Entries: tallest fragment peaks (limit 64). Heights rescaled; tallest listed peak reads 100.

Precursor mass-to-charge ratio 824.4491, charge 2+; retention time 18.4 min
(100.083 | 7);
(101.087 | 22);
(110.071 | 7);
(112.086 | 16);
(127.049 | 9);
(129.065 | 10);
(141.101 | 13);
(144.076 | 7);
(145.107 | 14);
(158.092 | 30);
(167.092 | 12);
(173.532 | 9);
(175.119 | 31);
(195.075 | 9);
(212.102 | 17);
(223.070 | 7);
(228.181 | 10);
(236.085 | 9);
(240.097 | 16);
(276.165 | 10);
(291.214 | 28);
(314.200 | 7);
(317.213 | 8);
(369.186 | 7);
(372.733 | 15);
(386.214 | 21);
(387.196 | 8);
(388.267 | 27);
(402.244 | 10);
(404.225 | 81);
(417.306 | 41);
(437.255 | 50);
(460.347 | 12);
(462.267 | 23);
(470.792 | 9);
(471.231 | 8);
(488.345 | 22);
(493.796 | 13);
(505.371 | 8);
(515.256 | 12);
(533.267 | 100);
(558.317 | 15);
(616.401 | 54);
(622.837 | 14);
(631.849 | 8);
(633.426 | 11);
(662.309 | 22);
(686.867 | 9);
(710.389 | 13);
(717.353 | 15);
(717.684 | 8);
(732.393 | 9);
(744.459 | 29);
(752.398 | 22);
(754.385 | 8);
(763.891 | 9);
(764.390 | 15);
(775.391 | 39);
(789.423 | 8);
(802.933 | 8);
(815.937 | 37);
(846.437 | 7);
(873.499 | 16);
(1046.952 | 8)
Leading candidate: [iTRAQ4plex]-K[iTRAQ4plex]AQQELEEQTR [confident]
Modifications: an iTRAQ 4-plex tag on the N-terminus and an iTRAQ 4-plex tag on K1
Formula: C63[13C]6H118N20[15N]2O24
Theoretical neutral mass: 1646.8831 Da
Error: +0.3 ppm
Backbone bonds with an ion: 10 of 10
Taxon: Homo sapiens
Marked peaks: immonium R-NH3 (112.086); y1-NH3+ (158.092); y1+ (175.119); y2+ (276.165); y3-H2O+ (386.214); y3-NH3+ (387.196); y3+ (404.225); b1+ (417.306); b5++ (437.255); a2+ (460.347); b2+ (488.345); b6++ (493.796); y4-H2O+ (515.256); y4+ (533.267); b7++ (558.317); b3+ (616.401); b8++ (622.837); y5+ (662.309); b9++ (686.867); b4+ (744.459); y6+ (775.391); parent-NH3++ (815.937); b5+ (873.499)

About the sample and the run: The sample under study is from Homo sapiens. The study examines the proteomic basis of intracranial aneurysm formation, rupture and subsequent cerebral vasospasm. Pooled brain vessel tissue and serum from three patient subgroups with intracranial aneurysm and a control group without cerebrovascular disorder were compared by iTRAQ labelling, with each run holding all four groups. Conditions of this sample: material: brain vessel tissue; groups in itraq mix: control and three intracranial aneurysm subgroups (pooled). Proteins were cut into peptides with trypsin. Mass spectrometer LTQ Orbitrap, fragmentation HCD.